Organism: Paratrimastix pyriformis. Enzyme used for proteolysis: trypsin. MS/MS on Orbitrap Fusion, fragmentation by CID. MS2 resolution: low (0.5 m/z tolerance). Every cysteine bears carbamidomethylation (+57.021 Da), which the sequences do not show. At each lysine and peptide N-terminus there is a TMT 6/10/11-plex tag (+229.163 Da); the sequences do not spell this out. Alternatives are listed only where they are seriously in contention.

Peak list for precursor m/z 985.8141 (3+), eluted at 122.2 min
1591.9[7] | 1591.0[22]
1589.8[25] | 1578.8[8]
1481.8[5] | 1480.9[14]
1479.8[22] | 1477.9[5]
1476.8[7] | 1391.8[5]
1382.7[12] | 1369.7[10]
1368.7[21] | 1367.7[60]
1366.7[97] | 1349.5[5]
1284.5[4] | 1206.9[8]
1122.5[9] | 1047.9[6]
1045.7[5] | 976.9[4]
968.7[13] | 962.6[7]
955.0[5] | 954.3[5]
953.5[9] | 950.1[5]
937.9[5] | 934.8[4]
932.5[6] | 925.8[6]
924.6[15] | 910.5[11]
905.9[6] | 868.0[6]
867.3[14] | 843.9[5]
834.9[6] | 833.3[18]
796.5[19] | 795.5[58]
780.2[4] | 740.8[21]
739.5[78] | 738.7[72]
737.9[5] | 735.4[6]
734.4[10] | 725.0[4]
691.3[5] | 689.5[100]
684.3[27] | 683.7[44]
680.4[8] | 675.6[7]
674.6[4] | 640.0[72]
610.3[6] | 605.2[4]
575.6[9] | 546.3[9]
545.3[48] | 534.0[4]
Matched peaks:
833.3 y7
962.6 y8
1122.5 y9
1366.7 y11
1479.8 y12
740.8 y12 2+
1578.8 y13
545.3 b3
739.5 b5
867.3 b6
924.6 b7
575.6 b9 2+
640.0 b10 2+
689.5 b11 2+
1476.8 b12
738.7 b12 2+
1589.8 b13
795.5 b13 2+
546.3 b3 M+1
925.8 b7 M+1
1367.7 y11 M+1
1477.9 b12 M+1
1480.9 y12 M+1
1591.0 b13 M+1
Interpretation: EGEPPQGPQEVVIPFCEGEEETIR, probability 0.90
Chemical formula: C125[13C]4H200N31[15N]O45S; Precursor mass error: +1.2 ppm; Matched intensity: 70%; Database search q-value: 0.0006; Order taken from the database: E1-E3, P8-Q9, P14-F15, G18-R24